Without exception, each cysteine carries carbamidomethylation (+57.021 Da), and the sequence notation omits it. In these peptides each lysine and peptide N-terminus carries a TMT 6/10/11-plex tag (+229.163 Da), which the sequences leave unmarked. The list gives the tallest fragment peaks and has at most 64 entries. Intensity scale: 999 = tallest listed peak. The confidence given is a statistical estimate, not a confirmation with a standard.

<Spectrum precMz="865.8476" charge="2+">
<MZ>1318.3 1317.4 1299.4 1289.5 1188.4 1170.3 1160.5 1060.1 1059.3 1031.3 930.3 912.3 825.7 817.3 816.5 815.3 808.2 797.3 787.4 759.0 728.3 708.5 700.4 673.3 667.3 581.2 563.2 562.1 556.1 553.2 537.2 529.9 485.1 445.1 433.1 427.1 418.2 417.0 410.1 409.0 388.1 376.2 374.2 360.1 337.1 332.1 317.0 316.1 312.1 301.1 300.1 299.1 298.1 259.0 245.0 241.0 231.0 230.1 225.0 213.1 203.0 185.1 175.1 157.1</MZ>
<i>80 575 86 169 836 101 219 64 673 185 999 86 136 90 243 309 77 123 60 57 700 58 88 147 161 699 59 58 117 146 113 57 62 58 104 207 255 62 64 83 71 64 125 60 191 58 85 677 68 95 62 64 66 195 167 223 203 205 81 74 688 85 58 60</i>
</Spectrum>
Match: STYFSDEEELS[Phospho]D (0.99)
Modifications: phosphorylation on S11 | Formula: C68[13C]4H105N13[15N]O33P | Mass error: -0.2 ppm | Taxon: Homo sapiens | Measured neutral mass: 1729.681 Da | Residues the ladder does not order: S1-T2, S11-D12
Labelled peaks: 301.1 -> y2; 418.2 -> b2; 581.2 -> b3; 728.3 -> b4; 815.3 -> b5; 930.3 -> b6; 1059.3 -> b7; 1188.4 -> b8; 1317.4 -> b9; 203.0 -> y2-H3PO4; 316.1 -> y3-H3PO4; 445.1 -> y4-H3PO4; 563.2 -> b3-H2O; 797.3 -> b5-H2O; 912.3 -> b6-H2O; 1170.3 -> b8-H2O; 1299.4 -> b9-H2O; 553.2 -> a3; 787.4 -> a5; 1160.5 -> a8; 1289.5 -> a9; 817.3 -> precursor-H3PO4^2; 1060.1 -> b7 M+1; 1318.3 -> b9 M+1

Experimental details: This sample is of Homo sapiens origin. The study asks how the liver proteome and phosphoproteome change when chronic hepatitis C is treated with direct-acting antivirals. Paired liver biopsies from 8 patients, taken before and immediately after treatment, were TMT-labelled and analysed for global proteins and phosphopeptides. Sample details: material: liver biopsy; clinical group: chronic hepatitis C virus infection; treatment: before and after direct-acting antiviral therapy mixed in TMT plex. Instrument used: Orbitrap Fusion. Fragment masses are of low resolution, good to about 0.5 m/z.